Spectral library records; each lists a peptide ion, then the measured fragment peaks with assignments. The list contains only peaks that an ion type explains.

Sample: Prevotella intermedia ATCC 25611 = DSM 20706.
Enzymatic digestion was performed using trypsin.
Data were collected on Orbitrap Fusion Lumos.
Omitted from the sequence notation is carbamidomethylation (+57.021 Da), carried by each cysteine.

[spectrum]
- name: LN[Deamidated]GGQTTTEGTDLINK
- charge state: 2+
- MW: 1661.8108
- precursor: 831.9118
129.102(30) [y1-H2O]
130.086(6) [y1-NH3]
147.112(24) [y1]
186.087(9) [int GQ]
229.118(12) [b2]
230.077(11) [int N[Deamidated]GG]
243.145(9) [y2-H2O]
244.129(20) [y2-NH3]
261.155(100) [y2]
286.140(7) [b3]
325.150(8) [b4-H2O]
358.136(33) [int N[Deamidated]GGQ]
374.240(34) [y3]
387.187(6) [int GTDL]
443.224(8) [a5]
454.194(13) [b5-NH3]
471.219(15) [b5]
487.324(30) [y4]
554.256(13) [b6-H2O]
572.268(9) [b6]
602.350(12) [y5]
655.304(7) [b7-H2O]
703.399(11) [y6]
756.352(6) [b8-H2O]
760.420(53) [y7]
822.905(9) [p-H2O²⁺]
871.454(8) [y8-H2O]
885.391(7) [b9-H2O]
889.463(32) [y8]
903.405(9) [b9]
990.510(62) [y9]
1073.543(6) [y10-H2O]
1091.557(55) [y10]
1158.493(8) [b12-H2O]
1174.595(8) [y11-H2O]
1176.501(39) [b12]
1192.606(70) [y11]
1271.571(6) [b13-H2O]
1289.585(11) [b13]
1377.688(8) [y13]
1434.707(6) [y14]
1549.738(5) [y15]
Est. probability: 98%

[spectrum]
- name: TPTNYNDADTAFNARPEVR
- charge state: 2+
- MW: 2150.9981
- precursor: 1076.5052
136.075(8) [imm Y]
171.112(11) [a2]
175.118(67) [y1]
199.107(11) [b2]
274.187(87) [y2]
300.154(9) [b3]
313.150(14) [int PTN]
414.198(15) [b4]
483.256(11) [y4-NH3]
500.282(72) [y4]
549.265(16) [a5]
577.262(14) [b5]
580.812(68) [y10²⁺]
639.357(11) [y5-NH3]
673.843(94) [y12²⁺]
691.305(9) [b6]
710.392(9) [y6-NH3]
727.419(9) [y6]
731.361(9) [y13²⁺]
806.331(26) [b7]
824.436(23) [y7-NH3]
926.931(14) [y16²⁺]
968.945(8) [y17-NH3²⁺]
971.506(21) [y8-NH3]
975.372(10) [b9-NH3]
977.457(12) [y17²⁺]
977.956(21) [y17²⁺ isotope]
992.394(45) [b9]
1025.980(35) [y18²⁺]
1042.538(10) [y9-NH3]
1067.498(47) [p-H2O²⁺]
1067.996(100) [p-NH3²⁺]
1143.591(30) [y10-NH3]
1160.615(88) [y10]
1258.619(18) [y11-NH3]
1328.665(10) [y12-H2O]
1329.651(19) [y12-NH3]
1346.678(40) [y12]
1444.679(9) [y13-NH3]
1445.690(13) [y13-NH3 isotope]
1558.723(16) [y14-NH3]
1878.837(19) [b17]
Est. probability: 99%